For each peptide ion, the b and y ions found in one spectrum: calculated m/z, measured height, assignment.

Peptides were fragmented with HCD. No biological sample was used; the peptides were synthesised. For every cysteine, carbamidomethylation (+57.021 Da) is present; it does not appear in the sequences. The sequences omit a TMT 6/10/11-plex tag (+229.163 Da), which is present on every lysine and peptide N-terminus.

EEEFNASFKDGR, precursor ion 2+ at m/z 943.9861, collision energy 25
175.119	4	y1
232.140	100	y2
347.167	6	y3
359.213	5	b1
488.255	8	b2
617.298	10	b3
700.362	4	y10(2+)
764.366	3	b4
764.883	10	y11(2+)
828.419	6	b10(2+)
856.930	5	b11(2+)
878.409	7	b5
938.526	7	y6
949.446	5	b6
1009.563	5	y7
1036.479	3	b7
1123.606	5	y8
1270.674	8	y9
1399.717	6	y10
1528.759	4	y11
1540.805	5	b9
1655.832	54	b10

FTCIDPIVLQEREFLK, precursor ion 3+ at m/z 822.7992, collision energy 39
376.276	31	y1
377.239	29	b1
461.290	14	y5(2+)
478.286	13	b2
489.360	11	y2
525.811	2	y6(2+)
589.840	1	y7(2+)
636.428	10	y3
638.317	18	b3
646.382	3	y8(2+)
695.916	3	y9(2+)
751.401	7	b4
765.471	8	y4
800.985	100	y11(2+)
851.463	2	b12(2+)
858.498	4	y12(2+)
866.428	63	b5
915.040	1	y13(2+)
921.572	2	y5
963.481	2	b6
989.519	1	b14(2+)
995.056	3	y14(2+)
1045.579	5	y15(2+)
1050.615	1	y6
1076.565	6	b7
1175.633	3	b8
1178.673	1	y7
1288.717	1	b9
1291.757	2	y8
1390.826	1	y9

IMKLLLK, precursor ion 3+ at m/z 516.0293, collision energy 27
343.254	30	b1
376.276	31	y1
416.280	41	b3(2+)
472.822	49	b4(2+)
474.295	9	b2
489.360	55	y2
529.364	80	b5(2+)
536.897	25	y5(2+)
585.906	42	b6(2+)
602.417	100	y6(2+)
715.528	23	y4
1057.721	5	b5

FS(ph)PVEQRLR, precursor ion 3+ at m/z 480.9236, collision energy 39
175.119	91	y1
222.656	2	y3(2+)
286.685	100	y4(2+)
288.203	43	y2
351.206	14	y5(2+)
377.239	24	b1
400.741	4	y6(2+)
449.267	84	y7(2+)
544.237	7	b2
572.363	8	y4
701.405	8	y5
800.474	4	y6
897.526	3	y7